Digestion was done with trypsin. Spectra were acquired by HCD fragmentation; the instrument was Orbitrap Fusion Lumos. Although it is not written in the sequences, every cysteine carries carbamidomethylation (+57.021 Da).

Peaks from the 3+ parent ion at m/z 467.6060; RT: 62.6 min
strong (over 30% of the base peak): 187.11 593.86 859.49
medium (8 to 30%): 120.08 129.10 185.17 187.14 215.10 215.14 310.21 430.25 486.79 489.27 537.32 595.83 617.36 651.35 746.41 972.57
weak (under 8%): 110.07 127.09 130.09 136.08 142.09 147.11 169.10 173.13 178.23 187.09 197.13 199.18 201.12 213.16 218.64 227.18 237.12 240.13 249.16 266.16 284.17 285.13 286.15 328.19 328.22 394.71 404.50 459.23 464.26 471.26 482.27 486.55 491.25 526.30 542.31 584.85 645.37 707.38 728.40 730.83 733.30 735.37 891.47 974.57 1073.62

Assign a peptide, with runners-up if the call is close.
DVLTIIEKPTGSK, probability 99%

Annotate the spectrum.
y1-18 (129.10), y1-17 (130.09), y1 (147.11), internal VL-28 (185.17), a2 (187.11), internal LT-28 (187.14), internal LT-18 (197.13), internal II-28 (199.18), internal VL (213.16), b2 (215.10), internal LT (215.14), internal II (227.18), internal LTI-18 (310.21), b3 (328.19), internal LTI (328.22), y8(2+) (430.25), y5-18 (471.26), y9(2+) (486.79), y5 (489.27), y10(2+) (537.32), y11-18(2+) (584.85), y11(2+) (593.86), y6 (617.36), y7-18 (728.40), y7 (746.41), y8 (859.49), y9 (972.57), y10 (1073.62)

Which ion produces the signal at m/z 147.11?
Identity of m/z 147.11: y1 - the last residue (K), charge 1+.

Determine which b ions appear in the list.
b2 and b3.

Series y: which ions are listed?
y1, y5, y6, y7, y8, y9, y10 and y11.

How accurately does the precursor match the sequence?
Theoretical m/z = 467.6047, thus error = +2.8 ppm.